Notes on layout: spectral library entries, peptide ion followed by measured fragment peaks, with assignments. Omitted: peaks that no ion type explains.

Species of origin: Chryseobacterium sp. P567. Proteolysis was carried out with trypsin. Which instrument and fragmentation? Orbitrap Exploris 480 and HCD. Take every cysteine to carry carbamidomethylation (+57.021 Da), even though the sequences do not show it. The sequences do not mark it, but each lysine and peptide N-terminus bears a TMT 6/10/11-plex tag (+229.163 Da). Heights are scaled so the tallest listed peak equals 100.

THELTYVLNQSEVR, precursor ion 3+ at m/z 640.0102
397.223/100.00 <b5-H2O²⁺>
845.445/52.08 <y7>
299.163/48.73 <b3²⁺>
732.362/47.62 <y6>
230.170/44.29 <tag ion>
136.075/39.36 <imm Y>
597.318/33.21 <b3>
355.705/29.93 <b4²⁺>
406.228/28.00 <b5²⁺>
468.276/25.80 <b2>
944.512/20.14 <y8>
274.187/18.80 <y2>
793.438/17.42 <b5-H2O>
811.451/16.17 <b5>
175.119/15.38 <y1>
710.403/14.33 <b4>
1107.574/14.04 <y9>
478.755/13.97 <b6-H2O²⁺>
618.318/13.29 <y5>
974.508/11.85 <b6>
487.760/10.70 <b6²⁺>
234.642/10.54 <b2²⁺>
490.262/10.38 <y4>
Certainty: near certain, 99%